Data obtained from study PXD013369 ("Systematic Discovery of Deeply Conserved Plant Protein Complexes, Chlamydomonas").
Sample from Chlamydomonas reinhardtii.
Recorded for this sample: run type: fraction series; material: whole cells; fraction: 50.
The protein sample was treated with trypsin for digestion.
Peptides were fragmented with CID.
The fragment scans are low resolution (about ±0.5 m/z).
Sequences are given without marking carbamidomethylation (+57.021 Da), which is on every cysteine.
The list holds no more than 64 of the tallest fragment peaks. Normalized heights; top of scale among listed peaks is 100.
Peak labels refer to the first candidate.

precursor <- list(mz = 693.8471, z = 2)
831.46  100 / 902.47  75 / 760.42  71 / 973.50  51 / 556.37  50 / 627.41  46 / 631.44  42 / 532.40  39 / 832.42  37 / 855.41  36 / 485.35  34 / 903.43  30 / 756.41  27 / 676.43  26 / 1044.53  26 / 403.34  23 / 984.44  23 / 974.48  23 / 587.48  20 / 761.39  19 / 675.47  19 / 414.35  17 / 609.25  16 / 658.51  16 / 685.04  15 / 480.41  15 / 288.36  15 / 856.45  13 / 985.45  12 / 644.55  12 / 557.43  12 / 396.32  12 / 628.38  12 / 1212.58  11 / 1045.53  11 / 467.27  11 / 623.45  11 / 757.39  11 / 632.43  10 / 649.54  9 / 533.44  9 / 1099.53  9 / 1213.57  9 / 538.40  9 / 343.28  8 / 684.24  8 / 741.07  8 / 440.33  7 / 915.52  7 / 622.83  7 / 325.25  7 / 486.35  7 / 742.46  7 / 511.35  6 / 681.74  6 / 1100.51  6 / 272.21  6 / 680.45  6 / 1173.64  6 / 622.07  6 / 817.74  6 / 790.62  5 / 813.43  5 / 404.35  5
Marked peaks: y2 +LR 288.36, y3 +D 403.34, y4 +E 532.40, y5 +V 631.44, y6 +E 760.42, y7 +A 831.46, y8 +A 902.47, y9 +A 973.50, y10 +A 1044.53, y11 +E 1173.64, y11(2+) 587.48, y12(2+) +A 622.83, y13(2+) +A 658.51, b4 343.28, b5 +A 414.35, b6 +A 485.35, b7 +A 556.37, b8 +A 627.41, b9 +E 756.41, b10 +V 855.41, b11 +E 984.44, b12 +D 1099.53, b13 +L 1212.58, y6-H2O 742.46, y7-H2O 813.43, y13-H2O(2+) 649.54, b4-H2O 325.25, b5-H2O 396.32, b6-H2O 467.27, b7-H2O 538.40, precursor-H2O(2+) 685.04, y3 iso1 404.35, b6 iso1 486.35, y4 iso1 533.44, b7 iso1 557.43, b8 iso1 628.38, y5 iso1 632.43, b9 iso1 757.39, y6 iso1 761.39, y7 iso1 832.42, b10 iso1 856.45, y8 iso1 903.43, y9 iso1 974.48, b11 iso1 985.45, y10 iso1 1045.53, b12 iso1 1100.51, b13 iso1 1213.57
First choice: AAAEAAAAEVEDLR (confidence 99%)
Mods: none
Bond coverage: 13 of 13
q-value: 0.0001
Organism: Chlamydomonas reinhardtii
Neutral mass: 1385.680 Da
Residues whose order the peaks leave open: none